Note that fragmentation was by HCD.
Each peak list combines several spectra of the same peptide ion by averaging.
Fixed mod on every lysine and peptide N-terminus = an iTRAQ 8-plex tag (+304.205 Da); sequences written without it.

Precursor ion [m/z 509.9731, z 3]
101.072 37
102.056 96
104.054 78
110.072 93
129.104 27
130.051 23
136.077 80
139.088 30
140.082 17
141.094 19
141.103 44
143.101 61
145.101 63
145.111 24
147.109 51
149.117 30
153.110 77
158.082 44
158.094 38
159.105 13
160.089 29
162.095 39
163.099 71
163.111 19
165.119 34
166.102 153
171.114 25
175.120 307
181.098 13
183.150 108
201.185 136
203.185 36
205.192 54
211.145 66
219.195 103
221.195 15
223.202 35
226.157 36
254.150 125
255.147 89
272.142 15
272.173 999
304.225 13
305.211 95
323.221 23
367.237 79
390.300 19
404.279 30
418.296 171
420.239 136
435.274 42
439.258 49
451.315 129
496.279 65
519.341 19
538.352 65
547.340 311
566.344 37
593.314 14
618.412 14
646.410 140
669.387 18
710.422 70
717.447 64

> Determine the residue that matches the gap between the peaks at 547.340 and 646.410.
Delta = 99.070; match: valine (V) (residue mass 99.068).

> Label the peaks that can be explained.
y1	175.120
y2	272.173
y6	710.422
b1	418.296
b2	547.340
b3	646.410
b4	717.447
y1-17	158.094
y2-17	255.147
a1	390.300
a2	519.341
a3	618.412
int. VA	171.114
int. PL-28	183.150
int. PL	211.145
int. PLLD	439.258
imm. E	102.056
tag ion	305.211

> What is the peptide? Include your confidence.
* IEVATPLLDPR (confident, 99%)

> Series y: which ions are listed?
y1, y2 and y6.

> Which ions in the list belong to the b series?
b1, b2, b3 and b4.

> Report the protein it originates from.
Polyphosphate kinase (ppk, P0A7B1), residues 622 to 632.

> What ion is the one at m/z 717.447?
mz=717.447; ion=b4; description=the first 4 residues (IEVA), charge 1+